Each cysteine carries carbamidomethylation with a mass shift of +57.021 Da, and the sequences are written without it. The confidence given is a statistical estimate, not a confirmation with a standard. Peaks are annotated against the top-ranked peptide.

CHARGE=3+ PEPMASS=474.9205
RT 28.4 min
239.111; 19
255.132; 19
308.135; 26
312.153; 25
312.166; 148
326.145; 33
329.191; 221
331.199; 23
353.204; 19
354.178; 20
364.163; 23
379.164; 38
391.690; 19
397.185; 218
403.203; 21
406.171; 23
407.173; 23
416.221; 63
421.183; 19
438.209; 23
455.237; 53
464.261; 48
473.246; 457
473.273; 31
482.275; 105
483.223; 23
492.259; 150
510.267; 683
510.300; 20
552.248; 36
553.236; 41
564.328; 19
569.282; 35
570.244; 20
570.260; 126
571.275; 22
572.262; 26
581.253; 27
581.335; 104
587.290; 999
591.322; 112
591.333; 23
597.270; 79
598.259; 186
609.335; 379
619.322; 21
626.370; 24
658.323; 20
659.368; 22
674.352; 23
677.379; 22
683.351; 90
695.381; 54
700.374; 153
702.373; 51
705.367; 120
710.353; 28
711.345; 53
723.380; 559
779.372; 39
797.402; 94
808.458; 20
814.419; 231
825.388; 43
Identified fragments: y3 (329.191), y4 (416.221), y5 (473.246), y6 (587.290), y7 (700.374), y8 (814.419), b2 (239.111), b3 (326.145), b4 (397.185), b5 (510.267), b6 (609.335), b7 (723.380), y3-NH3 (312.166), y5-H2O (455.237), y6-H2O (569.282), y6-NH3 (570.260), y7-NH3 (683.351), y8-NH3 (797.402), b3-H2O (308.135), b5-H2O (492.259), b6-H2O (591.322), b7-H2O (705.367), a5 (482.275), a7 (695.381)
Best hit: HTSALVNINGSPGR, near certain
Explained intensity: 79% | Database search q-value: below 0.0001 | Stretches of unproven order: H1-T2, P12-R14

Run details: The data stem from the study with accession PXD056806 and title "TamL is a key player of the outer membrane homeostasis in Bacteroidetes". Origin (species): Flavobacterium johnsoniae. Sample details: medium: CYE medium. Protease used: trypsin. The instrument used was timsTOF Pro.